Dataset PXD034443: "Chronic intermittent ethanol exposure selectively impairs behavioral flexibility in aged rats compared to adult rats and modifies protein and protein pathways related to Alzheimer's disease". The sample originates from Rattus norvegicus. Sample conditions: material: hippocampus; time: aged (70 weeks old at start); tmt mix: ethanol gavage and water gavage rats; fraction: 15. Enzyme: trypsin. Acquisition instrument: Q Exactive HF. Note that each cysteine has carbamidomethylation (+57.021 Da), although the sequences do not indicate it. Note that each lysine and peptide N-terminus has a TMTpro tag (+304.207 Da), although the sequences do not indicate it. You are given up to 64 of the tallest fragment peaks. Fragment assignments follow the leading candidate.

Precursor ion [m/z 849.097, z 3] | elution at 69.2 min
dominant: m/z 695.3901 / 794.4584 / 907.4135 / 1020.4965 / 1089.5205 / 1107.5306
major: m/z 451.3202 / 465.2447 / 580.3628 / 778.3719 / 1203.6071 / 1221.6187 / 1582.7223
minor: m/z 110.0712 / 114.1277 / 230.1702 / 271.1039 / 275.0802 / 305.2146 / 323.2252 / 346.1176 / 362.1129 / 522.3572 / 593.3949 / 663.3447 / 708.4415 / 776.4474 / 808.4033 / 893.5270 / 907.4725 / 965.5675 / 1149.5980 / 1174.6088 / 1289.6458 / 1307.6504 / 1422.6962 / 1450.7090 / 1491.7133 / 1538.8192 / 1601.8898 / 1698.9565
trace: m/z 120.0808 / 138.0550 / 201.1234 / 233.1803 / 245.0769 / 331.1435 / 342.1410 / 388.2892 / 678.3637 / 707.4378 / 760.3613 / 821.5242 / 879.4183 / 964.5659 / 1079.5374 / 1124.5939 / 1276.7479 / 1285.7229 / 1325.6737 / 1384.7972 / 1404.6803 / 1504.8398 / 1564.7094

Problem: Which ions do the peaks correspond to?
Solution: 695.3901: y3, 794.4584: y4, 907.4135: b5, 1089.5205: b7-H2O, 1020.4965: b6, 1107.5306: b7, 451.3202: y1, 778.3719: b4, 465.2447: b1, 580.3628: y2, 1221.6187: y8-NH3, 893.5270: y5, 663.3447: b3, 1307.6504: b9, 305.2146: cleaved tag, 776.4474: y4-H2O, 1289.6458: b9-H2O, 346.1176: int. NCA, 275.0802: int. NC, 362.1129: int. SNC, 879.4183: a5, 964.5659: y6, 1079.5374: a7, 1325.6737: y9, 678.3637: y3-NH3, 1124.5939: y7, 245.0769: int. DE, 760.3613: b4-H2O, 331.1435: int. CAV, 201.1234: int. LS

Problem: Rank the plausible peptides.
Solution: CPTDELSLSNCAVVN(+0.98)EK
Confidence: high, 99%

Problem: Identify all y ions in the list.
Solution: y1, y2, y3, y4, y5, y6, y7 and y9.

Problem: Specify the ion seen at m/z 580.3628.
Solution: The signal at m/z 580.3628 corresponds to y2, namely the last 2 residues (EK), charge 1+.

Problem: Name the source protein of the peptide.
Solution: Vesicle-fusing ATPase (Nsf, Q9QUL6), residues 11 to 27.

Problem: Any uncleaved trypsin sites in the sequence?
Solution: No.